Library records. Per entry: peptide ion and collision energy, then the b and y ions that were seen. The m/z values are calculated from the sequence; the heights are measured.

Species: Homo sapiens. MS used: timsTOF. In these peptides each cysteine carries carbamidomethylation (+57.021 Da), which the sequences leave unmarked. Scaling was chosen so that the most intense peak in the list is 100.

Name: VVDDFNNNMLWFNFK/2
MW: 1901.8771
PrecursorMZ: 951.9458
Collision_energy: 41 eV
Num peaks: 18
294.181 30 y2
314.171 24 b3
408.224 100 y3
429.198 35 b4
555.293 64 y4
576.266 41 b5
690.309 50 b6
741.372 43 y5
804.352 30 b7
854.456 69 y6
918.395 23 b8
985.496 25 y7
1049.436 30 b9
1099.539 29 y8
1162.520 20 b10
1213.582 32 y9
1327.625 45 y10
1348.599 24 b11

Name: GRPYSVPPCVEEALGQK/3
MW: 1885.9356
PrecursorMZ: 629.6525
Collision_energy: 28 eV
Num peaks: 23
275.171 47 y2
330.677 46 b6^2+
332.193 26 y3
379.203 32 b7^2+
437.237 11 y8^2+
445.277 21 y4
507.745 53 b9^2+
516.314 35 y5
557.279 16 b10^2+
561.278 33 b5
565.779 75 y10^2+
614.306 100 y11^2+
645.357 46 y6
660.346 59 b6
663.840 11 y12^2+
774.399 37 y7
870.922 37 b16^2+
873.468 16 y8
1014.483 25 b9
1033.498 16 y9
1113.551 14 b10
1130.551 18 y10
1227.604 17 y11

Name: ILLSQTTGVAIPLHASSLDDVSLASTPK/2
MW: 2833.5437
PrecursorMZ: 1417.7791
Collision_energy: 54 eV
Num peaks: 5
345.213 79 y3
503.282 79 y5
703.398 79 y7
802.467 47 y8
1390.706 100 y14

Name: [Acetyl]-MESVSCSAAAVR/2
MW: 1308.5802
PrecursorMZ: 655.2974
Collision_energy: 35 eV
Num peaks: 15
274.187 8 y2
303.101 36 b2
345.224 34 y3
390.133 64 b3
416.262 36 y4
487.299 13 y5
489.201 12 b4
574.331 23 y6
576.233 33 b5
734.361 11 y7
821.393 100 y8
920.462 17 y9
965.370 12 b9
1007.494 30 y10
1136.536 13 y11

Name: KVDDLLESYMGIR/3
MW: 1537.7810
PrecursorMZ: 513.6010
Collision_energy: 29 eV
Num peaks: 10
288.203 37 y2
343.198 29 b3
345.224 47 y3
476.265 100 y4
571.309 38 b5
639.328 33 y5
684.393 32 b6
726.360 39 y6
855.403 37 y7
1063.531 15 b9

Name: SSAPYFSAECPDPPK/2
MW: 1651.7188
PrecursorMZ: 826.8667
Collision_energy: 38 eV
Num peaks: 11
341.218 100 y3
553.298 38 y5
740.325 61 b7
842.371 15 y7
913.408 21 y8
1000.440 23 y9
1100.435 18 b10
1147.509 10 y10
1310.572 22 y11
1312.515 25 b12
1407.625 65 y12

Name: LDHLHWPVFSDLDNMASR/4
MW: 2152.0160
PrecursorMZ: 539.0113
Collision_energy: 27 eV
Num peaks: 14
262.151 20 y2
333.188 100 y3
464.229 38 y4
499.764 51 b8^2+
573.298 30 b9^2+
578.259 45 y10^2+
578.271 34 y5
616.320 17 b5
616.814 64 b10^2+
674.328 53 b11^2+
693.298 17 y6
802.399 26 b6
998.521 17 b8
1347.648 22 b11

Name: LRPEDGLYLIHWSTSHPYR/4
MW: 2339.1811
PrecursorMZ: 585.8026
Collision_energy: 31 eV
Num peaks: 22
334.672 64 b6^2+
338.182 48 y2
435.235 63 y3
572.294 47 y4
585.776 100 y9^2+
611.315 29 b5
642.318 74 y10^2+
654.359 35 b11^2+
668.336 36 b6
698.860 100 y11^2+
760.374 41 y6
780.391 51 y12^2+
781.420 28 b7
841.438 54 b14^2+
847.406 56 y7
884.954 46 b15^2+
922.958 51 y15^2+
944.484 22 b8
1033.485 17 y8
1057.568 28 b9
1170.652 42 b10
1559.775 26 y12

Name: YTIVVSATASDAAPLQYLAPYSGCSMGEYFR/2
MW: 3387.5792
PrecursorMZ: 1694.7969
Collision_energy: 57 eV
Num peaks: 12
663.371 32 b6
671.315 35 y5
835.456 62 b8
889.387 51 y7
993.525 100 b10
1049.418 36 y8
1179.589 48 b12
1193.471 70 y10
1250.626 35 b13
1453.588 35 y12
1460.763 73 b15
1524.625 44 y13

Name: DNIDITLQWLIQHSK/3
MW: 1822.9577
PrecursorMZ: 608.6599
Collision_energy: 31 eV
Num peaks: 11
371.204 33 y3
456.259 77 y7^2+
458.188 62 b4
499.262 100 y4
576.830 38 y9^2+
612.346 21 y5
725.430 19 y6
741.409 70 y12^2+
797.951 28 y13^2+
911.510 23 y7
1039.568 43 y8

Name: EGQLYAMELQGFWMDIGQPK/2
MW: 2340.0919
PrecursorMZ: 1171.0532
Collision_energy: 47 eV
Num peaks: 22
244.166 99 y2
315.130 97 b3
372.224 50 y3
428.214 97 b4
429.246 96 y4
542.330 29 y5
591.277 100 b5
657.357 61 y6
662.314 45 b6
788.397 97 y7
793.355 23 b7
922.398 31 b8
974.476 82 y8
1035.482 77 b9
1163.540 71 b10
1178.566 65 y10
1220.562 34 b11
1306.625 40 y11
1419.709 31 y12
1548.752 27 y13
1553.709 45 b13
1684.750 48 b14

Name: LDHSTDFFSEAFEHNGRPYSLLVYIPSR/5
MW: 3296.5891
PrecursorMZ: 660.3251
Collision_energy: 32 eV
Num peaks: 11
359.204 80 y3
472.288 45 y4
635.351 50 y5
669.284 37 b6
734.420 80 y6
816.352 35 b7
886.484 47 y15^2+
951.005 47 y16^2+
1024.539 100 y17^2+
1060.058 60 y18^2+
1169.512 38 b20^2+

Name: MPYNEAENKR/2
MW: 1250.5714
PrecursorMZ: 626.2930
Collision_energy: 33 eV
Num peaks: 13
229.101 39 b2
392.164 27 b3
417.257 27 y3
506.207 60 b4
617.337 46 y5
635.249 25 b5
706.286 28 b6
746.379 60 y6
835.329 27 b7
860.422 100 y7
1023.485 63 y8
1077.467 40 b9
1120.538 18 y9